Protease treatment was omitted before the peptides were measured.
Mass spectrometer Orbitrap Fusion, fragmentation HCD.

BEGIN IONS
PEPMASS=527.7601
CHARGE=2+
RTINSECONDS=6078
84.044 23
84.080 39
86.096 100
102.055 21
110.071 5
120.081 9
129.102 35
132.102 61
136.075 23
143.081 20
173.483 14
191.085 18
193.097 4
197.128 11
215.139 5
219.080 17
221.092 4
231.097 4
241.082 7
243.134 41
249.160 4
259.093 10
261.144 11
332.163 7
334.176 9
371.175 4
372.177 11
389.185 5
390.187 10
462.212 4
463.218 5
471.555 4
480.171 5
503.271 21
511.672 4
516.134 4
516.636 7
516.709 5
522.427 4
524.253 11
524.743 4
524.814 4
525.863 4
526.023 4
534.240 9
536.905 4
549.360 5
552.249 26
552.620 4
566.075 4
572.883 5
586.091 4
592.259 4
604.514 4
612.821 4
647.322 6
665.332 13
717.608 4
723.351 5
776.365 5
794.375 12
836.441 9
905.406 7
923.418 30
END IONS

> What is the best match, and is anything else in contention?
SMIGYIEEL
Match probability: 0.99
Other contenders: -

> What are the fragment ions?
immonium E-H2O 84.044
immonium L/I 86.096
immonium E 102.055
y1 132.102
immonium Y 136.075
a2 191.085
GY-CO internal 193.097
b2 219.080
GY internal 221.092
EE-CO internal 231.097
EE-H2O internal 241.082
y2-H2O 243.134
EE internal 259.093
y2 261.144
b3 332.163
IGY internal 334.176
b4-H2O 371.175
y3-H2O 372.177
b4 389.185
y3 390.187
GYIE internal 463.218
y4 503.271
a5 524.253
b5-H2O 534.240
b5 552.249
b6-H2O 647.322
b6 665.332
y6 723.351
b7-H2O 776.365
b7 794.375
y7 836.441
b8-H2O 905.406
b8 923.418

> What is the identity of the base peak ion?
m/z 86.096 is labelled immonium L/I, which refers to the immonium ion of leucine or isoleucine.

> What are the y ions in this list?
y1, y2, y3, y4, y6 and y7.